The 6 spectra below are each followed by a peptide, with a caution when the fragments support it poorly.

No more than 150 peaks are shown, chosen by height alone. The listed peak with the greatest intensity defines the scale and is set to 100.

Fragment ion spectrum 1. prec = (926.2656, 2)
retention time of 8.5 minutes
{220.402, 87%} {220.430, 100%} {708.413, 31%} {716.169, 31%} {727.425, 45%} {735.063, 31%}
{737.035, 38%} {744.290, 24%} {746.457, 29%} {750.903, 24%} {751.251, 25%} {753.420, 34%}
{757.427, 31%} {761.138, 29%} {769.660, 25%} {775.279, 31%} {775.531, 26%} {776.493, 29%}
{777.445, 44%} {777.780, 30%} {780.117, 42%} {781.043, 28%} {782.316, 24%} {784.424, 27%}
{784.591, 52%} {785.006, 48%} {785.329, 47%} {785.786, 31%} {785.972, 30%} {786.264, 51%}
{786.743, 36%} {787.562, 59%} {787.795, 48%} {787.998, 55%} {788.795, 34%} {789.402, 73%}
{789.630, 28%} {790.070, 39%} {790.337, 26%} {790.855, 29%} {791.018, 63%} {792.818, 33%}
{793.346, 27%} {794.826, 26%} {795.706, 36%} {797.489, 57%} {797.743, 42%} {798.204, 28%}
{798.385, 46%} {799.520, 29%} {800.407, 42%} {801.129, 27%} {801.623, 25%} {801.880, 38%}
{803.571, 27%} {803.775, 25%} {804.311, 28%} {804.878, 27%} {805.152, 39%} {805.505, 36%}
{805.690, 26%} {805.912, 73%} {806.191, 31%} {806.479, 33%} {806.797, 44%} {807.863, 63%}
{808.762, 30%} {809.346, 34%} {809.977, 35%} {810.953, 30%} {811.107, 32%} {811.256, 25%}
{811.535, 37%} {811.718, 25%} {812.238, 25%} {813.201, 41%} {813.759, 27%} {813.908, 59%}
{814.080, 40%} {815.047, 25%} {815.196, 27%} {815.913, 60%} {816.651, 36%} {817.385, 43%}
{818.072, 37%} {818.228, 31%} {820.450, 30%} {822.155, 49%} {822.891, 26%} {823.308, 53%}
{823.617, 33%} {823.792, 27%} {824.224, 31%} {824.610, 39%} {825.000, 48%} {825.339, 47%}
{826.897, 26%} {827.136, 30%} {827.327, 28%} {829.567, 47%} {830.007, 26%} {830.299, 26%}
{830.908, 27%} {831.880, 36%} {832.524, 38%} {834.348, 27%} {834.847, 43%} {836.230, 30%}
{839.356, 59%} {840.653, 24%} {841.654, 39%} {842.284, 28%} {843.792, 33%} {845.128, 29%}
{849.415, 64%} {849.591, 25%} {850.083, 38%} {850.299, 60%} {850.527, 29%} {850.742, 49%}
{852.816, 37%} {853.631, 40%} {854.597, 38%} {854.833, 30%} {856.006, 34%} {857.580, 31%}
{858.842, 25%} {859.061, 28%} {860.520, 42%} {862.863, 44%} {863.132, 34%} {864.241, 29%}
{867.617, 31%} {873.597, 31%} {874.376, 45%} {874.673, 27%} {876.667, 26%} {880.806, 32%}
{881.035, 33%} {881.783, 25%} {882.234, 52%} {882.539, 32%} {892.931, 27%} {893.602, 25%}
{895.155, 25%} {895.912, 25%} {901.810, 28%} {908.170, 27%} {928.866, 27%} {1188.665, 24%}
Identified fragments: no ion series assigned
Best hit: not identified

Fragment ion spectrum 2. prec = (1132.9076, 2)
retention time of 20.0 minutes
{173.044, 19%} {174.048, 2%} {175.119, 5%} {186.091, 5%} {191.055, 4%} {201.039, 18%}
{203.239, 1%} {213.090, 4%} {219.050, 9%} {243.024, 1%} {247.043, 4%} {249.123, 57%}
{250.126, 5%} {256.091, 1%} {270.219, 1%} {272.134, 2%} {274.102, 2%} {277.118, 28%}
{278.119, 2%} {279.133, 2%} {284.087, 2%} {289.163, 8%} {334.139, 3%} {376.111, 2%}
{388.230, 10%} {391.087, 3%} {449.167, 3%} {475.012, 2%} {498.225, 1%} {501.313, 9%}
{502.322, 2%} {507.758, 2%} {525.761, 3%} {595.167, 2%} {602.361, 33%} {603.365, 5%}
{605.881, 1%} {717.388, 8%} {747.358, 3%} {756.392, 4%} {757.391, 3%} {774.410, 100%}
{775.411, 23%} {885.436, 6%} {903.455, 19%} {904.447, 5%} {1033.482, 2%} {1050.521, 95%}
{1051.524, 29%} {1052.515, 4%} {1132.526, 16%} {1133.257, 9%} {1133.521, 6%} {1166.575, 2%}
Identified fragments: no ion series assigned
Best hit: no peptide assigned

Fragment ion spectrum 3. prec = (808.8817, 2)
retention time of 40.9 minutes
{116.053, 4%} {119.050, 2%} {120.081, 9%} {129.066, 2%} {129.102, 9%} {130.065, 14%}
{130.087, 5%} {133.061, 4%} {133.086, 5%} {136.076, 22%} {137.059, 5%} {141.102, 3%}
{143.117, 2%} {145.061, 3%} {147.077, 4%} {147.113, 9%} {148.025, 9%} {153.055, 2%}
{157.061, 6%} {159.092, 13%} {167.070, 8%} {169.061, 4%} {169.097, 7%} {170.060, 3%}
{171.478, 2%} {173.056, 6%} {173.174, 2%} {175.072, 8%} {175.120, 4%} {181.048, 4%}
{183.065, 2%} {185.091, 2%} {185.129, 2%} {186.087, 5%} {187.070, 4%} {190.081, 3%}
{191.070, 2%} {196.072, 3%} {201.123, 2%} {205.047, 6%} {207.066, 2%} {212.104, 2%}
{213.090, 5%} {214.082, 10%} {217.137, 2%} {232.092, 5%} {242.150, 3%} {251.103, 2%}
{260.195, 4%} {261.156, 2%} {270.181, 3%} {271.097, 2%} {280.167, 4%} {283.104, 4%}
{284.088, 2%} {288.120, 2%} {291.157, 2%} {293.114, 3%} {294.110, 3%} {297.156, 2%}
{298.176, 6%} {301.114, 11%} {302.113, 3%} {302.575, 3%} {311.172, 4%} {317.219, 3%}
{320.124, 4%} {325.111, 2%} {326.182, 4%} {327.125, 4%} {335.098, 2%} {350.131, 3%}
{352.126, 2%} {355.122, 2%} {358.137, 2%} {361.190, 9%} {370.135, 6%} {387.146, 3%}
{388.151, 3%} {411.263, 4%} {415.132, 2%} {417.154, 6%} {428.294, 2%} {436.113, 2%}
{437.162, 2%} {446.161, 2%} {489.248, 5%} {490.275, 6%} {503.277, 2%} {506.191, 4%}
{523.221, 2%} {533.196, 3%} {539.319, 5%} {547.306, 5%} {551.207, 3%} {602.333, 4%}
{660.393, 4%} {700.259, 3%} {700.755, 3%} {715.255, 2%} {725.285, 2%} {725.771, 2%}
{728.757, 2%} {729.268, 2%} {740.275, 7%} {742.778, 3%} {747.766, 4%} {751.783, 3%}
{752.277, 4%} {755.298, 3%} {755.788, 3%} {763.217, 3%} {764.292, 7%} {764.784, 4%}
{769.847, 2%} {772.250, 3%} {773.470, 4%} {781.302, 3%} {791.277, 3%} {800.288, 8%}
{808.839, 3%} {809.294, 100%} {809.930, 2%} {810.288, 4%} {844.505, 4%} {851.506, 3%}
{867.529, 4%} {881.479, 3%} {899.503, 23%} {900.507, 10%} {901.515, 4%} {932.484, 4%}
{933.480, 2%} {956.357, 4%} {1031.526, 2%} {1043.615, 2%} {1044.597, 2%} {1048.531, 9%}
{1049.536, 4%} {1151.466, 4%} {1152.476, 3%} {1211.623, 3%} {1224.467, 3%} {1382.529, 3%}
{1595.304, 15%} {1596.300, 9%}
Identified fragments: no ion series assigned
Best hit: unassigned

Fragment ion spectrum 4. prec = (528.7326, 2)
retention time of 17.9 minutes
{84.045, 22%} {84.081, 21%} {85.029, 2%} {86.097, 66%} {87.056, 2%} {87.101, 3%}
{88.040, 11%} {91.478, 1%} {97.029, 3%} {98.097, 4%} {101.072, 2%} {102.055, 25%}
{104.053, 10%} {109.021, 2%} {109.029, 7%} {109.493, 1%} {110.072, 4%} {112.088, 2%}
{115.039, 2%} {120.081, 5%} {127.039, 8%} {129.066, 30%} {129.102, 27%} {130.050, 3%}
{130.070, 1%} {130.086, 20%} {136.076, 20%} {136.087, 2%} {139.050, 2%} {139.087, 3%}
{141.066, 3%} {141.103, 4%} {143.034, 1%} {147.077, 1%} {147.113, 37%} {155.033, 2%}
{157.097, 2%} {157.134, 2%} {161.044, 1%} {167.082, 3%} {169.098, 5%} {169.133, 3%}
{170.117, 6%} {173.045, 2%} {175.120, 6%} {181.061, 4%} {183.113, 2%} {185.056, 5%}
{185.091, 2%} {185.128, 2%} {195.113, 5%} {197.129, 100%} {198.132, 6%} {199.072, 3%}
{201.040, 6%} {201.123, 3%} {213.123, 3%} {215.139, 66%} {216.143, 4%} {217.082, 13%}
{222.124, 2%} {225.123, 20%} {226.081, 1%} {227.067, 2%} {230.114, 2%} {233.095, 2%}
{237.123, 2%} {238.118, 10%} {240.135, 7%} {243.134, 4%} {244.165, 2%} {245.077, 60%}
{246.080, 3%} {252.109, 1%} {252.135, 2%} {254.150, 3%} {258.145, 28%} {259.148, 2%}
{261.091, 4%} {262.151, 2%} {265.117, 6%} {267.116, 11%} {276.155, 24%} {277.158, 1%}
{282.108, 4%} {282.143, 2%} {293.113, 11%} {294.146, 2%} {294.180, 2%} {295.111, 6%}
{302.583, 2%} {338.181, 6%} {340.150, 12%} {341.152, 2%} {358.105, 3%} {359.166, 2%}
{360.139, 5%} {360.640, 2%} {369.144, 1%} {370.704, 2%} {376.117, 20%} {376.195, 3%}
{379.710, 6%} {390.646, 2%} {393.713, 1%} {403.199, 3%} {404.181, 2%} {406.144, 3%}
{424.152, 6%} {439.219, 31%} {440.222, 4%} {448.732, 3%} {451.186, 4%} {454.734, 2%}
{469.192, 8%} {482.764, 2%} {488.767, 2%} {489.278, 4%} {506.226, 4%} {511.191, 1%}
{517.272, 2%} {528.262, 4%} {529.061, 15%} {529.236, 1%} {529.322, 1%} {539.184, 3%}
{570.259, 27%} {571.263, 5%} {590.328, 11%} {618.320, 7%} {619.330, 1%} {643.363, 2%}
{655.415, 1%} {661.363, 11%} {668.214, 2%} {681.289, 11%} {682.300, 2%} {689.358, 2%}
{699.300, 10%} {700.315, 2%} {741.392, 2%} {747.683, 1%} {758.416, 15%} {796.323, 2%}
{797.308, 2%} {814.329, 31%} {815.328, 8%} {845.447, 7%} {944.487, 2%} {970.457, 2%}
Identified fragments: 84.05 [E-H2O immonium], 84.08 [K-NH3 immonium], 86.10 [L/I immonium], 87.10 [L/I immonium isotope], 88.04 [D immonium], 102.06 [a1+], 104.05 [M immonium], 129.10 [y1-H2O+], 130.09 [y1-NH3+], 136.08 [Y immonium], 147.11 [y1+], 215.14 [a2+], 216.14 [a2+ isotope], 217.08 [int DE-CO], 225.12 [b2-H2O+], 227.07 [int DE-H2O], 233.10 [int EM-CO], 243.13 [b2+], 245.08 [int DE], 246.08 [int DE isotope], 258.15 [y2-H2O+], 259.15 [y2-H2O+ isotope], 261.09 [int EM], 265.12 [int YE-CO], 267.12 [int MY-CO], 276.16 [y2+], 277.16 [y2+ isotope], 293.11 [int YE], 295.11 [int MY], 340.15 [b3-H2O+], 341.15 [b3-H2O+ isotope], 358.11 [int DEM-H2O], 376.12 [int DEM], 406.14 [int EMY-H2O], 424.15 [int EMY], 439.22 [y3+], 440.22 [y3+ isotope], 469.19 [b4-H2O+], 539.18 [int DEMY], 570.26 [y4+], 571.26 [y4+ isotope], 681.29 [y5-H2O+], 699.30 [y5+], 796.32 [y6-H2O+], 797.31 [y6-NH3+], 814.33 [y6+], 815.33 [y6+ isotope]
Best hit: EIDEMYEK (98%)

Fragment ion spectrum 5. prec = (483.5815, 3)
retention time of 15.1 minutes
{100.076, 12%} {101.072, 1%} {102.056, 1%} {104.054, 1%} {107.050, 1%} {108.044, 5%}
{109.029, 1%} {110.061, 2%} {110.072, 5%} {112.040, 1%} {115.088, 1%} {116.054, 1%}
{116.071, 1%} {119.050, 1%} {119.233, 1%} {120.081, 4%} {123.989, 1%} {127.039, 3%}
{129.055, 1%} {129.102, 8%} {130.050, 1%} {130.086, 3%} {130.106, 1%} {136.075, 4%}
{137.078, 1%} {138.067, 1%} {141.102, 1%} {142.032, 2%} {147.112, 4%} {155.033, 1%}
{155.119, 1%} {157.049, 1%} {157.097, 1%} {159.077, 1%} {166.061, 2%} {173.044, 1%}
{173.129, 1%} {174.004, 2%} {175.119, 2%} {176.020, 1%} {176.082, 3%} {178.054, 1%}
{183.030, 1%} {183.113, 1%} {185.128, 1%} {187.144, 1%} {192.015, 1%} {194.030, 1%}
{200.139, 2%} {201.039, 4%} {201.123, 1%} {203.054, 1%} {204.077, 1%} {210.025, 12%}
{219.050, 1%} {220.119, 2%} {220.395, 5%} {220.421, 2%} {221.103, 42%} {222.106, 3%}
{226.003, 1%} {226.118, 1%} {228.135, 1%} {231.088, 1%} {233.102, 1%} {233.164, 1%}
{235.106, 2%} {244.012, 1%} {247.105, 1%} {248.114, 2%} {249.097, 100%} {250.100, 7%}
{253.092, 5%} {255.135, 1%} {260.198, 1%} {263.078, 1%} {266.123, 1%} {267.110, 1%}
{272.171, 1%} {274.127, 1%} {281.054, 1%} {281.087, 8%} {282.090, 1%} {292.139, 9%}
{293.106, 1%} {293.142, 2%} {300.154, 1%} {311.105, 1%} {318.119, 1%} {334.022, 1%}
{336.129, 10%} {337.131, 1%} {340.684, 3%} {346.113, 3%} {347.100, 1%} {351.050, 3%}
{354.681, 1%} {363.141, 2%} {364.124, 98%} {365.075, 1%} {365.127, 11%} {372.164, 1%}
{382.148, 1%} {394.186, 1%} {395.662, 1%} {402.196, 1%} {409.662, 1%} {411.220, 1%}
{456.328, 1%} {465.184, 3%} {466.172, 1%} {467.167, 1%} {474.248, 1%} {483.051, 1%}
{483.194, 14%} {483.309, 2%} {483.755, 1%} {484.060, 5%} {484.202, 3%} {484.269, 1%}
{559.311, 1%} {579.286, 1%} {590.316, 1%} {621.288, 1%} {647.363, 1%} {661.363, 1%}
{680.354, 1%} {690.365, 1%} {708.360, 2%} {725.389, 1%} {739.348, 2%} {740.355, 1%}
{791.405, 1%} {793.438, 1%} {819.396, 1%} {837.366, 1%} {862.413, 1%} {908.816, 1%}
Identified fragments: no ion series assigned
Best hit: no peptide assigned

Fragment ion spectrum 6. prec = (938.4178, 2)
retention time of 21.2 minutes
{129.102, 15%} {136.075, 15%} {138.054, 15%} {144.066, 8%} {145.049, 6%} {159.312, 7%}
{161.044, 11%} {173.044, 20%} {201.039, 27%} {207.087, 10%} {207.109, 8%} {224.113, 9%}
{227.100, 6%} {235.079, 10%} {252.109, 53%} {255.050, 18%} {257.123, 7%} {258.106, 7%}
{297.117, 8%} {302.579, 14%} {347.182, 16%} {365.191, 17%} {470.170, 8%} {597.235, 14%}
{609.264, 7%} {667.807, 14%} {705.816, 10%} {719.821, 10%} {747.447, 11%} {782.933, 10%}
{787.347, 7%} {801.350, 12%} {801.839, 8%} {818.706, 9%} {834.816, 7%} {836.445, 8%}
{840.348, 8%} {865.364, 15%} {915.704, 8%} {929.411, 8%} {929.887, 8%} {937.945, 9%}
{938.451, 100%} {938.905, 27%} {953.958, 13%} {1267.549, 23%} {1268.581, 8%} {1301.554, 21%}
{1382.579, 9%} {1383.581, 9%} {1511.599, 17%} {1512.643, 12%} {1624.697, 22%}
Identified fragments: no ion series assigned
Best hit: not identified

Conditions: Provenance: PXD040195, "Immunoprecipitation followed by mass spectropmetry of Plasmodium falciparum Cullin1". Sample: Plasmodium falciparum 3D7. Immunoprecipitation–mass spectrometry was used to identify interacting partners of Plasmodium falciparum cullin-1. GFP-Trap pull-downs from parasites expressing endogenously GFP-tagged PfCullin-1 were compared with pull-downs from a GFP-expressing control line, in three independent experiments. Saponin-isolated parasites lysed in NP-40 buffer; GFP-Trap immunoprecipitation; SDS elution, short SDS-PAGE stacking, in-gel trypsin digestion; LC-MS/MS on Q Exactive HF with HCD fragmentation. Experimental condition: material: parasite lysate (asexual erythrocytic stages); genotype: GFP-expressing control; treatment: GFP-Trap immunoprecipitation; time: asynchronous culture; medium: RPMI 1640-albumax with human erythrocytes; extract: GFP-Trap eluate, in-gel tryptic digest. Digested with trypsin. Spectra were recorded on Q Exactive HF using HCD fragmentation.